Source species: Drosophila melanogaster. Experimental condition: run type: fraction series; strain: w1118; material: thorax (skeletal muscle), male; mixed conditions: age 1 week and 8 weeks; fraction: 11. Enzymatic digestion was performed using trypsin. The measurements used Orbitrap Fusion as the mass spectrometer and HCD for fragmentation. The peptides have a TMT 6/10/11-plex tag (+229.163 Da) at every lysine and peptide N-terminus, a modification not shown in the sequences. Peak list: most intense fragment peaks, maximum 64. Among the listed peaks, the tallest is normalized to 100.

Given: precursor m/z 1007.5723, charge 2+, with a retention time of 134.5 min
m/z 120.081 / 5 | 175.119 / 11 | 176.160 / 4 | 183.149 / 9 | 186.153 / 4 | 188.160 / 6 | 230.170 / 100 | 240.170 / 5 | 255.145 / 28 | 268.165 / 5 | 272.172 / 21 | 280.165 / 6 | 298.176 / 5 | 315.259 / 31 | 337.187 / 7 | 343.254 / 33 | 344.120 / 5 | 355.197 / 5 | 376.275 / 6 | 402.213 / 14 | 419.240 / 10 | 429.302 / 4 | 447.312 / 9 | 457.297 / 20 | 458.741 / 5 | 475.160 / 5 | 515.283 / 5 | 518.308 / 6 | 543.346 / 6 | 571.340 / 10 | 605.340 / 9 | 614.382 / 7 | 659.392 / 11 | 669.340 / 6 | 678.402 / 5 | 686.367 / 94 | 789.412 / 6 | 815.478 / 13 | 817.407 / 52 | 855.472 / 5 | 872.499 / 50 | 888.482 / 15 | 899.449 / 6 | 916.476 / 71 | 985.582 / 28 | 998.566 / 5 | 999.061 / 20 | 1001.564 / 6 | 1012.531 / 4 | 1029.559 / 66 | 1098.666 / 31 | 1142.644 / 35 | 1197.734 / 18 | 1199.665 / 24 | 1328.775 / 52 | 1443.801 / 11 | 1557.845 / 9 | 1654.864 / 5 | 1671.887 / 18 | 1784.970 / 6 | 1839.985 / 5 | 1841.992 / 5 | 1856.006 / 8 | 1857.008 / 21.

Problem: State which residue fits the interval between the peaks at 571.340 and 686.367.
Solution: The residue mass of aspartate (D) is 115.027, which matches the gap of 115.027.

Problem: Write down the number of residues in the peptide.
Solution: 16 residues.

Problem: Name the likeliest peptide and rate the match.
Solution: LNNDMVLIGPISVFPR
ID confidence: high
Other possibilities: nothing close

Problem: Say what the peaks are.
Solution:
120.081 → F immonium
175.119 → y1
230.170 → whole tag
255.145 → y2-NH3
268.165 → int(IGP)
272.172 → y2
280.165 → int(PIS-H2O)
298.176 → int(PIS)
315.259 → a1
343.254 → b1
344.120 → int(NND)
355.197 → int(GPIS)
402.213 → y3-NH3
419.240 → y3
429.302 → a2
457.297 → b2
475.160 → int(NNDM)
518.308 → y4
543.346 → a3
571.340 → b3
605.340 → y5
669.340 → b4-NH3
686.367 → b4
789.412 → a5
815.478 → y7
817.407 → b5
855.472 → y8-NH3
872.499 → y8
888.482 → a6
899.449 → b6-NH3
916.476 → b6
985.582 → y9
998.566 → precursor-H2O^2
999.061 → precursor-NH3^2
1001.564 → a7
1012.531 → b7-NH3
1029.559 → b7
1098.666 → y10
1142.644 → b8
1197.734 → y11
1199.665 → b9
1328.775 → y12
1443.801 → y13
1557.845 → y14
1654.864 → y15-NH3
1671.887 → y15

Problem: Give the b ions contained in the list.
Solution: b1, b2, b3, b4, b5, b6, b7, b8 and b9.

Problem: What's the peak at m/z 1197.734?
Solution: Peak at m/z 1197.734, assigned y11: the last 11 residues (VLIGPISVFPR), charge 1+.